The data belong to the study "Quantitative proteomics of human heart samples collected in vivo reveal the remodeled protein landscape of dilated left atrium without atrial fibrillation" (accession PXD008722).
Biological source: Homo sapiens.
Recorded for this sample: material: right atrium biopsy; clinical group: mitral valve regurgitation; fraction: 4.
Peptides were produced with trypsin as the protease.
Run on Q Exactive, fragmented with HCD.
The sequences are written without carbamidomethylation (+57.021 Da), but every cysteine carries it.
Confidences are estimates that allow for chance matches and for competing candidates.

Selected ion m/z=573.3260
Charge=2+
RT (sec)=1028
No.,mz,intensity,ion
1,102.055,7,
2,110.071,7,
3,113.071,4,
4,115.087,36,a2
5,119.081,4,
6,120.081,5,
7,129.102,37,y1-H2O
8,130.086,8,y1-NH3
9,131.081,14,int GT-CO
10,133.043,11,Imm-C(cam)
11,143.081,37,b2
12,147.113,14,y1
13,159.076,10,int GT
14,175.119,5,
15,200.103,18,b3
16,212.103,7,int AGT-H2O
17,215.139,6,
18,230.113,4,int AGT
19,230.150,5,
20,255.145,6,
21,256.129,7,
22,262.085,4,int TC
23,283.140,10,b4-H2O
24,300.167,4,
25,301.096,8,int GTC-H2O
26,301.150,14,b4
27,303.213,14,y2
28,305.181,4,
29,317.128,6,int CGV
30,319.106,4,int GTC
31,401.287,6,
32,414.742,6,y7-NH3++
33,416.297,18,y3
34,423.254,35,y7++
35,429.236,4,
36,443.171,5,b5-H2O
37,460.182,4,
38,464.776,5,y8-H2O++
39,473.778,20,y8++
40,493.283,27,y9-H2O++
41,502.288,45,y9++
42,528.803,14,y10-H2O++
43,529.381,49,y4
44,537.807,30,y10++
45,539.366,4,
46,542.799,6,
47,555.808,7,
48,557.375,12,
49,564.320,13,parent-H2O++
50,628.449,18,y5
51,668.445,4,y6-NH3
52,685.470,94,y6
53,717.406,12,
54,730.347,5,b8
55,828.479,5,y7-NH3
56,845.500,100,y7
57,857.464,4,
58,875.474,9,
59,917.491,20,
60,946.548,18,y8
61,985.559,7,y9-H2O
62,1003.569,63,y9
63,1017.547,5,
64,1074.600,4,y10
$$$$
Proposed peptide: AAGTCGVLLRK, probability 99%
Modifications: only the fixed ones | Precursor error: -1.1 ppm | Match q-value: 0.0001 | Source protein: Large ribosomal subunit protein uL2m (MRPL2, Q5T653) | Taxon: Homo sapiens | Order taken from the database: none